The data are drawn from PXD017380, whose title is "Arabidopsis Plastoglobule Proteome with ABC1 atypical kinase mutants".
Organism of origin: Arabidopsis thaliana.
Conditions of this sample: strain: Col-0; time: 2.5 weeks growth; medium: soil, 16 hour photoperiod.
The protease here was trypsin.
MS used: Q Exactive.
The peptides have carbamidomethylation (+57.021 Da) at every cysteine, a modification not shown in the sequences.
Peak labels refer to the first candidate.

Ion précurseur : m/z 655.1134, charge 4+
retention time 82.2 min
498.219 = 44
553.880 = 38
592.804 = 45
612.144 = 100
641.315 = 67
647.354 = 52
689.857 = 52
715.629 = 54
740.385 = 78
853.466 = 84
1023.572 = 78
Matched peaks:
641.315  y6
740.385  y7 +V
853.466  y8 +I
1023.572  y10 +GI
647.354  y14(2+)
Top candidate: GVLTGEDARIAIQAGAAGIIVSNHGAR (prob. 0.60)